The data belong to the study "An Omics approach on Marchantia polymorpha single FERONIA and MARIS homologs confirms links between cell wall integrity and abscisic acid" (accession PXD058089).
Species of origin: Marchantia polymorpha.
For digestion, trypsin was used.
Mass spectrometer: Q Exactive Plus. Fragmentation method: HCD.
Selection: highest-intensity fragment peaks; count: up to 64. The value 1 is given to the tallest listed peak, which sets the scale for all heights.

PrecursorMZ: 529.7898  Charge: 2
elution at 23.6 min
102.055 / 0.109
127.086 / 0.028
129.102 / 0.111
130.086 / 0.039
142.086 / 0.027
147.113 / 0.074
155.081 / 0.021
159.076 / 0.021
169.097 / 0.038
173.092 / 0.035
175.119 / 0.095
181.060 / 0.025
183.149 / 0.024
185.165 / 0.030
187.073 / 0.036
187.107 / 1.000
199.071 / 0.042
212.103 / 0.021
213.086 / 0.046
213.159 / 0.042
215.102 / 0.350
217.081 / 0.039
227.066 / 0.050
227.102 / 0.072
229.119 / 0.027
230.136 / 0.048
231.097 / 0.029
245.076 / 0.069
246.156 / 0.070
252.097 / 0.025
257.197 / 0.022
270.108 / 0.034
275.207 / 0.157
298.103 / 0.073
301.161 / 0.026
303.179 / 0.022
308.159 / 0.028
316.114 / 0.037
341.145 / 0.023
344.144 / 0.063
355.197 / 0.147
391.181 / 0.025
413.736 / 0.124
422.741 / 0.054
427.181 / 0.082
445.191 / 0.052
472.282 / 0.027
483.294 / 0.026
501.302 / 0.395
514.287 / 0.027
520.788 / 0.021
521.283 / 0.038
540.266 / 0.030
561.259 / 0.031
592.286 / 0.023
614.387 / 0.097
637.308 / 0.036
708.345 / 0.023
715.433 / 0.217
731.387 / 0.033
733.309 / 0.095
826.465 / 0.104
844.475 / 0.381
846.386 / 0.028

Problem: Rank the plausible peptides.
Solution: DVETLPEKK, confident

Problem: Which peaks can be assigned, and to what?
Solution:
mz,ion
102.055,imm E
129.102,y1-H2O
130.086,y1-NH3
147.113,y1
187.107,a2
213.086,int ET-H2O
215.102,b2
227.102,int PE
229.119,int VE
231.097,int ET
257.197,y2-H2O
275.207,y2
344.144,b3
355.197,int PEK
413.736,y7-H2O++
422.741,y7++
427.181,b4-H2O
445.191,b4
483.294,y4-H2O
501.302,y4
520.788,prec-H2O++
540.266,b5-H2O
614.387,y5
715.433,y6
826.465,y7-H2O
844.475,y7